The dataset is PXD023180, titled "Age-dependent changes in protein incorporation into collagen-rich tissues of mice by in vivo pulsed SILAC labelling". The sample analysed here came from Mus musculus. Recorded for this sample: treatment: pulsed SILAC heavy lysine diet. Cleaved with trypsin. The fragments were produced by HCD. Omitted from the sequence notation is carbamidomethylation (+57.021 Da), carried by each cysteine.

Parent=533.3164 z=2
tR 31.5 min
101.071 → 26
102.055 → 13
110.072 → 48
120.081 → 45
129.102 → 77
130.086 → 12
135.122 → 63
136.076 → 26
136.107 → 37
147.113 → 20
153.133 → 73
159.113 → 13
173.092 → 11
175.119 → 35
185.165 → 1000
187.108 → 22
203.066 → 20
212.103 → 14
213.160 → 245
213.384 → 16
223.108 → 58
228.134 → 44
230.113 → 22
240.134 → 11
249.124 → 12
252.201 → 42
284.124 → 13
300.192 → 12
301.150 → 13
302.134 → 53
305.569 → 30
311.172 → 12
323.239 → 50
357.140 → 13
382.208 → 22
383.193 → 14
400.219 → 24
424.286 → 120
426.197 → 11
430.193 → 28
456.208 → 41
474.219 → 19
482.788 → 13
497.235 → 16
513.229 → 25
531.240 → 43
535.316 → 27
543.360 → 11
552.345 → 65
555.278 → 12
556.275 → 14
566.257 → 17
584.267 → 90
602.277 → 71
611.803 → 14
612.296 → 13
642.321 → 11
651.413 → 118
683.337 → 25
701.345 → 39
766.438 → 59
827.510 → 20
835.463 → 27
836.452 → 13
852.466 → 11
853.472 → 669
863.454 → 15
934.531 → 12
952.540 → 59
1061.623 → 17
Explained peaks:
mz,ion
153.133,y(1)
252.201,y(2)
323.239,y(3)
424.286,y(4)
552.345,y(5)
651.413,y(6)
766.438,y(7)
853.472,y(8)
952.540,y(9)
213.160,b(2)
300.192,b(3)
135.122,y(1)-H2O
136.107,y(1)-NH3
535.316,y(5)-NH3
835.463,y(8)-H2O
836.452,y(8)-NH3
934.531,y(9)-H2O
185.165,a(2)
159.113,int VS-CO
173.092,int TA
187.108,int VS
203.066,int SD
212.103,int QT-H2O
228.134,int VQ
230.113,int QT
284.124,int VSD-H2O
301.150,int QTA
302.134,int VSD
400.219,int VQTA
430.193,int SDVQ
101.071,immonium Q
Candidates, best first:
#1 LVSDVQTAVK[Label:13C(6)] - 99%
Mods: a heavy SILAC label on K10; Calculated monoisotopic mass: 1064.6173 Da; Mass error: +0.9 ppm; Intensity explained: 75%; Cleavages seen: 9 of 9; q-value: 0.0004; Source protein: Prosaposin (Psap, Q61207); Position in protein: 203-212; Species: Mus musculus; Measured neutral mass: 1064.618 Da; Stretches of unproven order: none